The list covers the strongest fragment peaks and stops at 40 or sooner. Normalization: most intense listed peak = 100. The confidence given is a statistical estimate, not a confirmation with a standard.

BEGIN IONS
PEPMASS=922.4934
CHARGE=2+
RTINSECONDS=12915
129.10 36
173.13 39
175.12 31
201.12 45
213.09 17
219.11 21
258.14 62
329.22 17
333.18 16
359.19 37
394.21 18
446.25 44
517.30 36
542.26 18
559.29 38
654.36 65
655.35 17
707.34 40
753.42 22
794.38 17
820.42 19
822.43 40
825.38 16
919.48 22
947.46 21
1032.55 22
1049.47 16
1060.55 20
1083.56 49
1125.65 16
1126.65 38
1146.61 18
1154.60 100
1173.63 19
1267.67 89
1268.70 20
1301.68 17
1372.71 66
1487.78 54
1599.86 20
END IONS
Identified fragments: {"y1-H2O": 129.10, "a2": 173.13, "b2": 201.12, "b3": 258.14, "y3": 333.18, "y5": 517.30, "b6-H2O": 559.29, "y6": 654.36, "y7": 753.42, "y16++": 822.43, "y10": 1083.56, "y11": 1154.60, "y12": 1267.67, "y14": 1487.78}
Rank 1: SLGVGYLAGC(cam)LVHALGEK [0.99]
Elemental formula: C82H134N22O24S
Intensity explained: 53%
Bond coverage: 10 of 17
Protein match: Deoxynucleoside triphosphate triphosphohydrolase SAMHD1 (SAMHD1, Q9Y3Z3)
Protein positions: 168-185
Species: Homo sapiens
Precursor neutral mass: 1842.972 Da
Order not shown by the fragments: S1-L2, G5-Y6, G9-L11, A14-L15, G16-K18
Probably co-isolated: M(ox)VGGIAQIIAAQEEMLR, charge 2, m/z 923.48; its peaks: y1 175.12, y8 947.46, y9 1060.55, y10 1173.63, y11 1301.68, y15 1599.86

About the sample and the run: Origin (species): Homo sapiens. Experimental condition: material: peripheral blood mononuclear cell nuclear extract; treatment: none (nuclear proteome); extract: nuclear extract, FASP digest; method: label-free, SAX fractionation; fraction: SAX pH 3. The experiment used HCD for fragmentation.